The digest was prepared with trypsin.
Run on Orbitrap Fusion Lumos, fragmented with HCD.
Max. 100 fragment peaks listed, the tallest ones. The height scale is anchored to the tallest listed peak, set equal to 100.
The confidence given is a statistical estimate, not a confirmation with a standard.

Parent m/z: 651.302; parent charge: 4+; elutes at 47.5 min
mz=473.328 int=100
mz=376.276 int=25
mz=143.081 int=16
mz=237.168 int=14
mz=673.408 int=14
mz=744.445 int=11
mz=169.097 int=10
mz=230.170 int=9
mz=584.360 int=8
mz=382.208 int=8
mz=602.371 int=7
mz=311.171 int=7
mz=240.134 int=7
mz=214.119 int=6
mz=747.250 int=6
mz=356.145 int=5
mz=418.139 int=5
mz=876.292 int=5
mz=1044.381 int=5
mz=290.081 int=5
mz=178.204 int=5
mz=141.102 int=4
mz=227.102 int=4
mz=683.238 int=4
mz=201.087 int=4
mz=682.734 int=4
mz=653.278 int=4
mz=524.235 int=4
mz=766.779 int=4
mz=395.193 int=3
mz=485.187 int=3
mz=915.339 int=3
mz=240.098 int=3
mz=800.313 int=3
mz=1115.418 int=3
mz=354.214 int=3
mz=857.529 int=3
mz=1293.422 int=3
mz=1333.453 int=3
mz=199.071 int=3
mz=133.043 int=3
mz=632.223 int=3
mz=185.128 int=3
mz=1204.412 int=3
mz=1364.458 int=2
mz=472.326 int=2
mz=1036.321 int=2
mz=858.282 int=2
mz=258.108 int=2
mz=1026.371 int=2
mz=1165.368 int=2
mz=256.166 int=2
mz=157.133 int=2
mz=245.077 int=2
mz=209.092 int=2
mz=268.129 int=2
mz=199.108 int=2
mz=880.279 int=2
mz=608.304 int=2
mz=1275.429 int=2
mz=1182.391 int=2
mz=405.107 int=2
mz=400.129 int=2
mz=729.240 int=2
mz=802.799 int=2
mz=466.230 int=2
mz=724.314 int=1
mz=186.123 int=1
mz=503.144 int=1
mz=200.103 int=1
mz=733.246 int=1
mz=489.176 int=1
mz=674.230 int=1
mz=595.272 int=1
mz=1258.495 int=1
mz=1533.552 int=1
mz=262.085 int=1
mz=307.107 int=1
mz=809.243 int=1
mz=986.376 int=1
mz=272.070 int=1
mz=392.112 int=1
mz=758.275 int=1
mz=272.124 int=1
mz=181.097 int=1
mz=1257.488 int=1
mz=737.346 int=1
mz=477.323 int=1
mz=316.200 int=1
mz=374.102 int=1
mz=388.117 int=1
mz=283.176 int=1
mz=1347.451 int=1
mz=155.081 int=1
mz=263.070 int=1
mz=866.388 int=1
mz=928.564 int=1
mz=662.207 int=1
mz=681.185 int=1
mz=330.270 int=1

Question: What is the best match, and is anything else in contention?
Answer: {"AAAPAPEEEM[Oxidation]DEC[Carbamidomethyl]EQALAAEPK[TMT6plex]": 0.99}

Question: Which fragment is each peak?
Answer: 133.043 = C(cam) immonium; 141.102 = AP-CO internal; 143.081 = b2; 157.133 = AL-CO internal; 169.097 = AP internal; 185.128 = AL internal; 186.123 = a3; 199.108 = PE-CO internal; 200.103 = QA internal; 201.087 = AE internal; 209.092 = PE-H2O internal; 214.119 = b3; 227.102 = PE internal; 230.170 = tag ion; 237.168 = y2(2+); 240.098 = EQ-H2O internal; 240.134 = AAP internal; 245.077 = DE internal; 256.166 = ALA internal; 258.108 = EQ internal; 262.085 = EC[Carbamidomethyl]-CO internal; 263.070 = M[Oxidation]D internal; 272.070 = EC[Carbamidomethyl]-H2O internal; 272.124 = AAE internal; 283.176 = a4; 290.081 = EC[Carbamidomethyl] internal; 311.171 = b4; 354.214 = a5; 356.145 = PEE internal; 374.102 = EM[Oxidation]D-H2O internal; 376.276 = y1; 382.208 = b5; 392.112 = EM[Oxidation]D internal; 395.193 = PAPE internal; 400.129 = C[Carbamidomethyl]EQ-H2O internal; 405.107 = DEC[Carbamidomethyl] internal; 418.139 = C[Carbamidomethyl]EQ internal; 473.328 = y2; 485.187 = PEEE internal; 489.176 = C[Carbamidomethyl]EQA internal; 524.235 = PAPEE internal; 584.360 = y3-H2O; 602.371 = y3; 608.304 = b7; 632.223 = PEEEM[Oxidation] internal; 653.278 = PAPEEE internal; 673.408 = y4; 737.346 = b8; 744.445 = y5; 747.250 = PEEEM[Oxidation]D internal; 857.529 = y6; 866.388 = b9; 928.564 = y7; 1257.488 = b12; 1258.495 = b12 iso1

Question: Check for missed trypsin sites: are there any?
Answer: None were missed.

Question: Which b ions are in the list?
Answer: b2, b3, b4, b5, b7, b8, b9 and b12.

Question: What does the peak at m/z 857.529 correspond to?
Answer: Identity of m/z 857.529: y6 - the last 6 residues (LAAEPK), charge 1+.